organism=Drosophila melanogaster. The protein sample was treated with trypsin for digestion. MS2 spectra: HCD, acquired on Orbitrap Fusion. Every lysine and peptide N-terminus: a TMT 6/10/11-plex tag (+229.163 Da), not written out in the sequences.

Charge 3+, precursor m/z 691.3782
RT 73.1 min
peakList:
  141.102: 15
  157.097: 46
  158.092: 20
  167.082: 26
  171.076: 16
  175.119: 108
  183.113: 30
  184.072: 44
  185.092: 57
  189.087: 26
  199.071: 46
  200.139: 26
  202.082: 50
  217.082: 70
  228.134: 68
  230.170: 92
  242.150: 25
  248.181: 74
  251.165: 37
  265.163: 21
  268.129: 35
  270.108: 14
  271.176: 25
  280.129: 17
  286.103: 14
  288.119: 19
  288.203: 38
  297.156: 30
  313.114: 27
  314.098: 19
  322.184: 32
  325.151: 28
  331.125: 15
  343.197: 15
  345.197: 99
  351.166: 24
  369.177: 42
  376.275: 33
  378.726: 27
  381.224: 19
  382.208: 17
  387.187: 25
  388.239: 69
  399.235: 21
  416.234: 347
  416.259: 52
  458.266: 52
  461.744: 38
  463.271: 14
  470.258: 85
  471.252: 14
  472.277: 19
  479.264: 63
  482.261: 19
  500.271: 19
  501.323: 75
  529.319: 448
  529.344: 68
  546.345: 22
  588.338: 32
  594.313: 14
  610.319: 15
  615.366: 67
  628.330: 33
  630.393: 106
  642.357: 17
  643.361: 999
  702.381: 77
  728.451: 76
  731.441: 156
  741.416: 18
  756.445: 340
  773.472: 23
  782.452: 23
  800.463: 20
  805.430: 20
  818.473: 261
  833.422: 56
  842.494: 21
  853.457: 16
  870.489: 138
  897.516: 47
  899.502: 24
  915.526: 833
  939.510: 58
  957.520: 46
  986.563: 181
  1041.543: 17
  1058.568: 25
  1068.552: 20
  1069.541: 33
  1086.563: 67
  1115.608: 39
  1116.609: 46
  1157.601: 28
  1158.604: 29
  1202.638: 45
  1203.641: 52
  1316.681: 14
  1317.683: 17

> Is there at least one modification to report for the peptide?
No, none.

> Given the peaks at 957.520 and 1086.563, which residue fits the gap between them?
Measured gap 129.043 versus residue mass 129.043: a match to glutamate (E).

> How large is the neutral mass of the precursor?
Computed: 2071.113 Da. Method: (m/z − 1.00728) × 3.

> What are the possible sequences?
  DAINLNSEAPSTTLQIR, near certain

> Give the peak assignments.
y1 = 175.119, y2 = 288.203, y3 = 416.259, y4 = 529.344, y5 = 630.393, y6 = 731.441, y7 = 818.473, y8 = 915.526, y8++ = 458.266, y9 = 986.563, y10 = 1115.608, y11 = 1202.638, y12 = 1316.681, b1 = 345.197, b2 = 416.234, b3 = 529.319, b4 = 643.361, b5 = 756.445, b6 = 870.489, b7 = 957.520, b8 = 1086.563, b9 = 1157.601, y1-NH3 = 158.092, y2-NH3 = 271.176, y3-NH3 = 399.235, y7-H2O = 800.463, y8-H2O = 897.516, b6-NH3 = 853.457, b7-H2O = 939.510, b8-H2O = 1068.552, b8-NH3 = 1069.541, a2 = 388.239, a3 = 501.323, a4 = 615.366, a5 = 728.451, a6 = 842.494, a8 = 1058.568, int. PS-CO = 157.097, int. PS-H2O = 167.082, int. ST-H2O = 171.076, int. NS-H2O = 184.072, int. PS = 185.092, int. ST = 189.087, int. SE-H2O = 199.071, int. IN-CO = 200.139, int. NS = 202.082, int. SE = 217.082, int. IN = 228.134, int. LQ = 242.150, int. SEA-H2O = 270.108, int. SEA = 288.119, int. NSE-H2O = 313.114, int. NSE = 331.125, int. TLQ = 343.197, int. PSTT = 387.187, int. PSTTL = 500.271, int. PSTTLQ = 628.330, cleaved tag = 230.170, y10 M+1 = 1116.609, b9 M+1 = 1158.604, y11 M+1 = 1203.641, y12 M+1 = 1317.683

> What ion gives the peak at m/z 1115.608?
The peak at m/z 1115.608 is the ion y10, which here means the last 10 residues (EAPSTTLQIR), charge 1+.